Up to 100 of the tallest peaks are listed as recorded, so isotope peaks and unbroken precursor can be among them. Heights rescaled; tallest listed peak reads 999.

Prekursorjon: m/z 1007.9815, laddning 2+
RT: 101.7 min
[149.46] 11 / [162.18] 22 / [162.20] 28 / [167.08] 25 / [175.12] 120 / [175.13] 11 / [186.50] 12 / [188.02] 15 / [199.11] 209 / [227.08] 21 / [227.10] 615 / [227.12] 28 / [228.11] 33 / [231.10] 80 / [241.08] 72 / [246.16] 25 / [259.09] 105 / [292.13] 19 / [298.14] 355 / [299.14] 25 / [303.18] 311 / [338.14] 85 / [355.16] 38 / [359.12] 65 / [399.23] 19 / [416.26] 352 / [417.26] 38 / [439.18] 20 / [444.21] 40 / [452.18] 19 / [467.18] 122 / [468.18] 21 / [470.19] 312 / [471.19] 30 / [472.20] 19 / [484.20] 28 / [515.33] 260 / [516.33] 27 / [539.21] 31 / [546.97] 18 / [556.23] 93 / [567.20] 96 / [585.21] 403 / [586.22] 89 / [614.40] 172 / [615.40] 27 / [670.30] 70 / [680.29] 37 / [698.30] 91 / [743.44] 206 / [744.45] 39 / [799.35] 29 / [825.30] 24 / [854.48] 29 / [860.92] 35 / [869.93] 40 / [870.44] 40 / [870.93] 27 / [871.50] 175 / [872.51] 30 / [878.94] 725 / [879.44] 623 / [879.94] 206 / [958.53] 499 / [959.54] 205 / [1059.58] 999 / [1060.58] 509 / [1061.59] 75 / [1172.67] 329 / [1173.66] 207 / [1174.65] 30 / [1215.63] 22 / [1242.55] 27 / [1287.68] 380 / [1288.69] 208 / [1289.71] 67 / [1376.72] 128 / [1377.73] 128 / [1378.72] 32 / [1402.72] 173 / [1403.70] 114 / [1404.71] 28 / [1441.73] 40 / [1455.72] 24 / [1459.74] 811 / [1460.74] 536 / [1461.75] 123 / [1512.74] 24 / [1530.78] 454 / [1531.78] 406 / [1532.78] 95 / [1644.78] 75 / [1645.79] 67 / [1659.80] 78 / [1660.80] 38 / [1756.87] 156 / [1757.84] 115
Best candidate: EEPEAGDDITSQEVVLGAR
How sure: very high
Molecular formula: C83H135N23O35
Theoretical neutral mass: 2013.9491 Da
Mass error: -0.3 ppm
Explained intensity: 88%
Organism: Bdellovibrio bacteriovorus
Order not shown by the fragments: P3-E4
Fragment assignments: 1059.58 -> y10, 1459.74 -> y14, 878.94 -> y17(2+), 879.44 -> y17(2+)+i, 227.10 -> internal EP, 1460.74 -> y14+i, 1060.58 -> y10+i, 958.53 -> y9, 1530.78 -> y15, 1531.78 -> y15+i, 585.21 -> internal PEAGDD, 1287.68 -> y12, 298.14 -> internal PEA, 416.26 -> y4, 1172.67 -> y11, 470.19 -> internal PEAGD, 303.18 -> y3, 515.33 -> y5, 199.11 -> internal EP-CO, 1288.69 -> y12+i, 1173.66 -> y11+i, 879.94 -> y17(2+)+2i, 743.44 -> y7, 959.54 -> y9+i, 871.50 -> y8, 1402.72 -> y13, 614.40 -> y6, 1756.87 -> y17, 1461.75 -> y14+2i, 467.18 -> b4-H2O, 175.12 -> y1, 259.09 -> b2, 1532.78 -> y15+2i, 556.23 -> b5, 586.22 -> internal PEAGDD+i, 338.14 -> b3-H2O, 231.10 -> a2, 1061.59 -> y10+2i, 241.08 -> b2-H2O, 359.12 -> internal AGDD, 1441.73 -> y14-H2O, 444.21 -> internal SQEV, 869.93 -> y17-H2O(2+), 744.45 -> y7+i, 355.16 -> internal PEAG, 417.26 -> y4+i, 228.11 -> internal EP+i, 872.51 -> y8+i, 471.19 -> internal PEAGD+i, 854.48 -> y8-NH3, 615.40 -> y6+i, 516.33 -> y5+i, 246.16 -> y2, 299.14 -> internal PEA+i, 468.18 -> b4-H2O+i, 472.20 -> internal PEAGD+2i, 399.23 -> y4-NH3

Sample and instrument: Sample conditions: organism: Bdellovibrio bacteriovorus; material: cells; extract: whole cell extract; method: Q Exactive, HCD, 120 min gradient. enzyme=trypsin. Fragmentation was carried out by HCD.